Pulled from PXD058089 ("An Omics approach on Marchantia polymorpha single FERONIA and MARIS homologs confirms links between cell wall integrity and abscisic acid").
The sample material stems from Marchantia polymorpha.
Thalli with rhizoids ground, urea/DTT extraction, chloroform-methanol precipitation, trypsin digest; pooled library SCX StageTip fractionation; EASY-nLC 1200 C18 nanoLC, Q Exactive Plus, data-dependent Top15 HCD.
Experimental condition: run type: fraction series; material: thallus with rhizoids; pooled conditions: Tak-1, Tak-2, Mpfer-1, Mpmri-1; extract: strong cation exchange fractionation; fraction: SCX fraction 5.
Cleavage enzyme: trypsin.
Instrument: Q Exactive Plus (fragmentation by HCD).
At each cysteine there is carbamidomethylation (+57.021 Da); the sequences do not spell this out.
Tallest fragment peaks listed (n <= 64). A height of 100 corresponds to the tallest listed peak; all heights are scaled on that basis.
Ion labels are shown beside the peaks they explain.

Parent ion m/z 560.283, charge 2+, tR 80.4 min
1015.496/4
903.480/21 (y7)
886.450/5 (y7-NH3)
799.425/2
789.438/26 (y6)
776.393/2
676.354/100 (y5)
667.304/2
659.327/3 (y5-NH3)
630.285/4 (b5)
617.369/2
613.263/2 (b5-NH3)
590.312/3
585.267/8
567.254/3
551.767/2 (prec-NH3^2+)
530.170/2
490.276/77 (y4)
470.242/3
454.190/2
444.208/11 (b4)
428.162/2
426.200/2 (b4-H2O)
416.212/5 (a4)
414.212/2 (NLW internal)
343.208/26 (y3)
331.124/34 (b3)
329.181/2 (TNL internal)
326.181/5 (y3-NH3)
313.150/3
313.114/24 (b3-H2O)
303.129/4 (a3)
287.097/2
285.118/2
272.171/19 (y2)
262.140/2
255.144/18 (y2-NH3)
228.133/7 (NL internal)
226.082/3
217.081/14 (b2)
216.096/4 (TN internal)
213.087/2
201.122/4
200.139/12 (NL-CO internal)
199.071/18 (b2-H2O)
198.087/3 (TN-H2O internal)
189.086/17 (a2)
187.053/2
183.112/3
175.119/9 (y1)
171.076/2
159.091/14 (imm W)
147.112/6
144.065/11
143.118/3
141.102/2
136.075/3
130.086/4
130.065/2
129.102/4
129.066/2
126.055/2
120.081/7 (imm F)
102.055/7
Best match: DTNLWFAPR (0.99)
PTMs: none
Chemical formula: C52H74N14O14
Monoisotopic mass: 1118.5509 Da
Backbone bonds with an ion: 7 of 8
Precursor neutral mass: 1118.551 Da
Residues whose order the peaks leave open: D1-T2